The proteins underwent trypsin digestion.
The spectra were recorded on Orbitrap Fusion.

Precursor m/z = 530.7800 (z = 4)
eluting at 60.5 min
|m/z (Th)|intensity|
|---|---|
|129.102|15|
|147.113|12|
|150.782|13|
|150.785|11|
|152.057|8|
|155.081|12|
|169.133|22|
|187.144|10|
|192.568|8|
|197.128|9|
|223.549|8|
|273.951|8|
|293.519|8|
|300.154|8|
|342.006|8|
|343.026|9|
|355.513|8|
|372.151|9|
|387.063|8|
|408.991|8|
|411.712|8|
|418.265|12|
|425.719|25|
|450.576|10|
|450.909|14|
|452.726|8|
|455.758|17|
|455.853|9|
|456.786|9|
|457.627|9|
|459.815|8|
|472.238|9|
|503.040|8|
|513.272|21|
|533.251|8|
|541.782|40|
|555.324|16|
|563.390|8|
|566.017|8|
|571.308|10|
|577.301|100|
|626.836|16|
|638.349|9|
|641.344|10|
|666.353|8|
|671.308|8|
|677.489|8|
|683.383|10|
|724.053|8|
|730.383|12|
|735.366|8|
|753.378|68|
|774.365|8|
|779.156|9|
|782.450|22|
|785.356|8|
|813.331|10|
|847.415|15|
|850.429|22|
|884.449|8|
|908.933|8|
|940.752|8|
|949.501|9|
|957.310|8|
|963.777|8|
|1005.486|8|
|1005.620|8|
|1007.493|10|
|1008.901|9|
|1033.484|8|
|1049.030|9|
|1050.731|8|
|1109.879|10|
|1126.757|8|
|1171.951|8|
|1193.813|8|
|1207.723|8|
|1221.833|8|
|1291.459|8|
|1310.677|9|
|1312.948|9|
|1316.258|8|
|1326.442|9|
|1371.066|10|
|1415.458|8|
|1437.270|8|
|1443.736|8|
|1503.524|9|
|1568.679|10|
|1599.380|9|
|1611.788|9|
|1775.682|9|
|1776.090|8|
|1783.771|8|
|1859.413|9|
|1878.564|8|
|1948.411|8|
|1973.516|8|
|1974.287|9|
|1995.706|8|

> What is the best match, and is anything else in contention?
EAVDKLDPVAGDGAVQHSAIK 0.99

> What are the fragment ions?
y1-18: 129.10
y1: 147.11
b3: 300.15
y4: 418.27
b8-18(2+): 425.72
y14(3+): 450.58
y14(3+) 13C: 450.91
y9(2+): 455.76
DKLD internal: 472.24
y10(2+): 513.27
y11(2+): 541.78
y5: 555.32
y12(2+): 577.30
y13(2+): 626.84
b6-18: 638.35
y6-17: 666.35
y6: 683.38
b7-18: 753.38
y7: 782.45
b8-18: 850.43
b9-18: 949.50

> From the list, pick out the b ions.
b3.

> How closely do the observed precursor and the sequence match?
Referenced to the computed m/z of 530.7800, the error is 0.0 ppm.